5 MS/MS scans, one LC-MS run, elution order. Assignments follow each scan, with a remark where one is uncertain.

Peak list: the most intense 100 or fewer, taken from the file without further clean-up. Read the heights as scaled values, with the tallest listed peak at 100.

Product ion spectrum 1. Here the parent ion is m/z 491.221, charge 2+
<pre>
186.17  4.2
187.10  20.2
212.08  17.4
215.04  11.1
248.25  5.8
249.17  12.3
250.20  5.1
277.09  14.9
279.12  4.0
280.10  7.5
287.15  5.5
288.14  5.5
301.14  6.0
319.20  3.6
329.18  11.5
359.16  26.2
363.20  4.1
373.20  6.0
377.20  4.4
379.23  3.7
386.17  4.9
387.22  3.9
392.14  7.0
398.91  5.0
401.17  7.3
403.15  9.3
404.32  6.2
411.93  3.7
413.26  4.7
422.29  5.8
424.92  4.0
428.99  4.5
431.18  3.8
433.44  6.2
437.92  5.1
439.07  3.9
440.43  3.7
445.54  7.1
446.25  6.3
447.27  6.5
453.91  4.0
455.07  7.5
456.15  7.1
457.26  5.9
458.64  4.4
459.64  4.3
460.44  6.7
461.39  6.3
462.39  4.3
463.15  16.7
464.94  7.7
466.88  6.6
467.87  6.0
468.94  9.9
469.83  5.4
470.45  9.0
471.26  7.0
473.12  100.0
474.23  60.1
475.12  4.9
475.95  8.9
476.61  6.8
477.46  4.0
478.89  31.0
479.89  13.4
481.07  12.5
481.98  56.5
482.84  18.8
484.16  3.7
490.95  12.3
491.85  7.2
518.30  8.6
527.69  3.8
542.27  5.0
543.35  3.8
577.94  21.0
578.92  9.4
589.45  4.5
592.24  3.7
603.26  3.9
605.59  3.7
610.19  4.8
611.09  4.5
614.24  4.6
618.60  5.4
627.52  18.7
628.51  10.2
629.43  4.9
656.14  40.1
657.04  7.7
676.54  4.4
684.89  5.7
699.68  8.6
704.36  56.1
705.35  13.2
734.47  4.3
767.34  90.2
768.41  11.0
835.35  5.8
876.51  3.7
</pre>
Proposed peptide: FEDADLDR selected as M+1
Match probability: 0.90
Competing matches: none close
Elemental formula: C41H61N11O17
Explained intensity: 17%
Interpreted peaks:
y3	403.15
y4	518.30
y6	704.36
b2	277.09
b3	392.14
b4	463.15
a2	249.17
prec-H2O++	481.98
y6 iso1	705.35

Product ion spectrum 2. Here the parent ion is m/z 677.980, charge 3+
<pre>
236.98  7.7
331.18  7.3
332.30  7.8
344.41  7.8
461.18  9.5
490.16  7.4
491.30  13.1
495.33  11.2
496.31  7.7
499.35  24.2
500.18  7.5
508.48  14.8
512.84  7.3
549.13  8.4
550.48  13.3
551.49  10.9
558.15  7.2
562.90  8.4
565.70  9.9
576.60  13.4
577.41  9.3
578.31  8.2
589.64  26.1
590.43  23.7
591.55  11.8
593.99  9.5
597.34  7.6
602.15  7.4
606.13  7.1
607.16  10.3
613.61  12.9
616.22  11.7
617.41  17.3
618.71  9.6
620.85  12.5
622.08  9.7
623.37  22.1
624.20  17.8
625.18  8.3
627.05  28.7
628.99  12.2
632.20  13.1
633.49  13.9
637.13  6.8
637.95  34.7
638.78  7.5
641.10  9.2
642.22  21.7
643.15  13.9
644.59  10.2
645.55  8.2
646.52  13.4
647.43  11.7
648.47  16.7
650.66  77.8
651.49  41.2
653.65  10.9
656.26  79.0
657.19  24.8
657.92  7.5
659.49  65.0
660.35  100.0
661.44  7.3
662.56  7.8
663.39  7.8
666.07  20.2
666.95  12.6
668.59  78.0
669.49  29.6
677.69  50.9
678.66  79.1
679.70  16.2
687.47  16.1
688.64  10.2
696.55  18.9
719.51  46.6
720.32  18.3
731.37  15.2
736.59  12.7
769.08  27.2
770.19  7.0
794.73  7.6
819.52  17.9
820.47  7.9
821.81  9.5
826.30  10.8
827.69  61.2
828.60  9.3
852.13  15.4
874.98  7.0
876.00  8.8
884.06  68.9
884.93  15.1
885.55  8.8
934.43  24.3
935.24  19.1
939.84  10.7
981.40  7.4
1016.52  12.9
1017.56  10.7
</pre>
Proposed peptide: YTDDVHGLDQSIHQM[Oxidation]QK selected as M+1
Match probability: 0.99
Competing matches: none close
Elemental formula: C85H131N25O31S
Explained intensity: 18%
Interpreted peaks:
y5	687.47
y5++	344.41
y8++	508.48
y9++	565.70
y11++	650.66
y12++	719.51
y13++	769.08
y14++	826.30
y15++	884.06
b6	731.37
b9	1016.52
b11++	616.22
y15-H2O++	874.98
a2	236.98

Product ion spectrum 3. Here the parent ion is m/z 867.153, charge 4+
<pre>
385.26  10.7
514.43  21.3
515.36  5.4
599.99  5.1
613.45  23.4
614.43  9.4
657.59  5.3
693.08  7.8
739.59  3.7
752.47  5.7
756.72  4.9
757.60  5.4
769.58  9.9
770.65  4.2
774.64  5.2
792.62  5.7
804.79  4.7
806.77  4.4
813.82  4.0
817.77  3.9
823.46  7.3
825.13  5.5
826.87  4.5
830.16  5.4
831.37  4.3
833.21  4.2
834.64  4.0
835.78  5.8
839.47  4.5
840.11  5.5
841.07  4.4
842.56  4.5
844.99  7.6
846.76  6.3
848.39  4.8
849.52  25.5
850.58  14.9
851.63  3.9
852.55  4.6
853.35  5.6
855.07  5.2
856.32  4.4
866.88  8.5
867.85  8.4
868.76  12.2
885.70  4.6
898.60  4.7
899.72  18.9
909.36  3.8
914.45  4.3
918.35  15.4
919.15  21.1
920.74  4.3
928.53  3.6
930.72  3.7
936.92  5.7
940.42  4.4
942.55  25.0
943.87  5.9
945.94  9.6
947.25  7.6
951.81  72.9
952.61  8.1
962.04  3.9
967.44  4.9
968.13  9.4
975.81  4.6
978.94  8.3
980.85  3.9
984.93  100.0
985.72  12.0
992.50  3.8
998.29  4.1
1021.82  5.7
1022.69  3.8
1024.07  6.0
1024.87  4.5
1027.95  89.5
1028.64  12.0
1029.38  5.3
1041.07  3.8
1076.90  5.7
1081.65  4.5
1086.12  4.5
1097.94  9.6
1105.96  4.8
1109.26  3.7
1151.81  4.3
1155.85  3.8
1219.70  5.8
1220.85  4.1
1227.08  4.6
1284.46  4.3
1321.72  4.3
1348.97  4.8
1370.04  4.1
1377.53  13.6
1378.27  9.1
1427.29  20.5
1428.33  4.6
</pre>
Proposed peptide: SRHDGGEFAAGLDAYTGEVIDM[Oxidation]EEEGVVEPLR selected as M+1
Match probability: 0.65
Competing matches: SR[Deamidated]HDGGEFAAGLDAYTGEVIDM[Oxidation]EEEGVVEPLR 0.10
Either deamidation, or the instrument picked a heavier isotope.
Interpreted peaks, taking the likeliest candidate:
y4	514.43
y5	613.45
y7	769.58
y8	898.60
y18++	1041.07
b10	1028.64
b16++	825.13
b18++	918.35
b20++	1024.07
b21++	1081.65
b25+++	899.72
b26++	1377.53
b27+++	951.81
b28+++	984.93
b29+++	1027.95
b31+++	1097.94
y3 or y7++	385.26
y4 iso1	515.36
y5 iso1	614.43
y7 iso1	770.65

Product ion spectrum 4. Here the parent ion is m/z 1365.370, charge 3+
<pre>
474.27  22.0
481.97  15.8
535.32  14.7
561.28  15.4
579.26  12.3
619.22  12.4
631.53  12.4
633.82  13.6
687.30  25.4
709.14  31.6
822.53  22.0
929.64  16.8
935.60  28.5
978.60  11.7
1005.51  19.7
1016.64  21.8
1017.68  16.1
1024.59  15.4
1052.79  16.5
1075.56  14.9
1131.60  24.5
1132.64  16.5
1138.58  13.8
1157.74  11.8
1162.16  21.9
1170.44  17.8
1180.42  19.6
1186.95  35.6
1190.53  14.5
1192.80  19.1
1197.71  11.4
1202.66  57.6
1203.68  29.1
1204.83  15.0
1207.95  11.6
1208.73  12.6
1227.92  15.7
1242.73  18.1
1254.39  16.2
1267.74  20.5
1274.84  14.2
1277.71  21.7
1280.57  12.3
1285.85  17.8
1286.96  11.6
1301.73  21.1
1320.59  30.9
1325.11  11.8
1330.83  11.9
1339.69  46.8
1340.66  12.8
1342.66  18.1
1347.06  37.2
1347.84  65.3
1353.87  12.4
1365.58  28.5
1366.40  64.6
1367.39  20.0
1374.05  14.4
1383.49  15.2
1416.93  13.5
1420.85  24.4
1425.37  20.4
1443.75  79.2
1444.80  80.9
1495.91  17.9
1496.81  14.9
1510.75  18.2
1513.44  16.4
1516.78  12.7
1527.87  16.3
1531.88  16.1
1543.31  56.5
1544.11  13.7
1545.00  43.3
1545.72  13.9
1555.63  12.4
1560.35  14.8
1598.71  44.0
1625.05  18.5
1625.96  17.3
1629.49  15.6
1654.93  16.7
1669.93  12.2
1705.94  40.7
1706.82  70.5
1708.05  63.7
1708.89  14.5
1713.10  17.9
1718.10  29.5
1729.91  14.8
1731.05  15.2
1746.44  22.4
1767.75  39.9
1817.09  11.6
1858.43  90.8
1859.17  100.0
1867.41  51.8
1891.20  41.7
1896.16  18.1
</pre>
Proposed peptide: QYGIITQDAILEAVLDNLDALTVEQ[Deamidated]IYTDDVVTVGER
Match probability: 0.25
Competing matches: QYGIITQDAILEAVLDN[Deamidated]LDALTVEQIYTDDVVTVGER 0.05
Localization is not certain.
Interpreted peaks, taking the likeliest candidate:
y5	561.28
y13	1495.91
y24++	1339.69
y33++	1817.09
b13	1416.93
b31++	1718.10
b32++	1767.75
b34++	1867.41
b35++	1896.16
b34-H2O++	1858.43
y13 iso1	1496.81

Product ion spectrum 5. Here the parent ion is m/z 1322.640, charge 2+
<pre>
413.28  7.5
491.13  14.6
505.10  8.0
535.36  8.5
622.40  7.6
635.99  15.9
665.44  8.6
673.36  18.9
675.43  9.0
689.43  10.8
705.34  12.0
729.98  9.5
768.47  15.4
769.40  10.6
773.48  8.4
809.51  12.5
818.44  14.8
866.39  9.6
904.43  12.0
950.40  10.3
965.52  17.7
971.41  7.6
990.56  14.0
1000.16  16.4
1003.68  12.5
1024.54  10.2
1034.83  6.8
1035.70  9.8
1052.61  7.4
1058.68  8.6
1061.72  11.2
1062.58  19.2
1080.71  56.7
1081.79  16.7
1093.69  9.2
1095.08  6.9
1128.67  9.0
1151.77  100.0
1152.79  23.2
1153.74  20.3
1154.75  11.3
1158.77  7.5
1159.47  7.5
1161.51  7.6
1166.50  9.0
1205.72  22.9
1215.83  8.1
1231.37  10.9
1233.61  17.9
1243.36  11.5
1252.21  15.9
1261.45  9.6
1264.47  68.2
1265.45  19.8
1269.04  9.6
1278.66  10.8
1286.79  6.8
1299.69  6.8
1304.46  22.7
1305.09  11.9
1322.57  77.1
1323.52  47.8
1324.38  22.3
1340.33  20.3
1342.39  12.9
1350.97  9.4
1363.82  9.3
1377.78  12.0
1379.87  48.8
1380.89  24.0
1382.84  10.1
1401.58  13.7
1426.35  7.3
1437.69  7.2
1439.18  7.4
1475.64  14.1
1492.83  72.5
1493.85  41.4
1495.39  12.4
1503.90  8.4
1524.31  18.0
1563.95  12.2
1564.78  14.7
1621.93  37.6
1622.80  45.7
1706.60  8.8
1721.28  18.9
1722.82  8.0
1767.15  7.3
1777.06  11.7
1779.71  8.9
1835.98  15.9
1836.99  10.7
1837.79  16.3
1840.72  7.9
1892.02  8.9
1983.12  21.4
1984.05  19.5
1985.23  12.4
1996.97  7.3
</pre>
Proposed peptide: FADIDVFDVELDIADVDDFVAATK selected as M+1
Match probability: 0.99
Competing matches: none close
Elemental formula: C120H179N25O42
Explained intensity: 36%
Interpreted peaks:
y8	866.39
y9	965.52
y10	1080.71
y13	1379.87
y15	1621.93
y17	1835.98
y18	1983.12
b14	1563.95
y10-H2O	1062.58
y11 or b10	1151.77
y12 or b11	1264.47
y14 or b13	1492.83
y10 iso1	1081.79
y13 iso1	1380.89
b14 iso1	1564.78
y15 iso1	1622.80
y17 iso1	1836.99
y18 iso1	1984.05

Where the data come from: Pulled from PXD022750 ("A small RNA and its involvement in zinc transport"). Origin (species): Haloferax volcanii. The study characterises the small RNA s479 of the halophilic archaeon Haloferax volcanii by comparing a s479 deletion strain with the wild type. Triplicate cultures of each strain were split into cytosolic and membrane fractions, and each fraction was analysed by label-free GeLC-MS/MS to find proteins under s479 control. The sample: strain: H66; genotype: wild type; material: cells; extract: cytosolic fraction; medium: Hv-Ca medium with uracil; time: exponential phase (OD650 0.6-0.74). Protein digestion was performed with trypsin. Measured on LTQ Orbitrap Velos (CID). MS2 resolution: low (0.5 m/z tolerance).